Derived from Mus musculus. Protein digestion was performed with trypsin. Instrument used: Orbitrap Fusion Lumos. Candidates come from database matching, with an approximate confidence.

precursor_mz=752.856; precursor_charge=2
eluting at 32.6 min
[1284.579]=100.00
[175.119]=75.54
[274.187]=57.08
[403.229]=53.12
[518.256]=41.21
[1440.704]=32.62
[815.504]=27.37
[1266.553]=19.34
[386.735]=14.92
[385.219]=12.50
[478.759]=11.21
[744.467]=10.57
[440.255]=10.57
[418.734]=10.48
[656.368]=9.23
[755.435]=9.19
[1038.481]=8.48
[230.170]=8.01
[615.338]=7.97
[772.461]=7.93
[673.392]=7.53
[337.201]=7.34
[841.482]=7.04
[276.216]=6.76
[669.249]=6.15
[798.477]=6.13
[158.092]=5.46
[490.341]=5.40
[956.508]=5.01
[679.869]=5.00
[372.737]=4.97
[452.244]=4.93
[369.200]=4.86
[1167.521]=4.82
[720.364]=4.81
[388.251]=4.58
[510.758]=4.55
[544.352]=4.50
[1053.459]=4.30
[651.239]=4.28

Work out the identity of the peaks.
175.12 is y1+; 274.19 is y2+; 403.23 is y3+; 518.26 is y4+; 669.25 is y5+; 1053.46 is y8+; 452.24 is b1+; 418.73 is b4++; 158.09 is y1-NH3+; 385.22 is y3-H2O+; 651.24 is y5-H2O+; 544.35 is b2-CH4SO+; 673.39 is b3-CH4SO+; 720.36 is b3-NH3+; 772.46 is b4-CH4SO+; 1038.48 is b6-CH4SO+; 1167.52 is b7-CH4SO+

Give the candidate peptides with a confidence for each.
(+304.21)-M(+15.99)REVC(+47.98)DEVR (prob. 90%)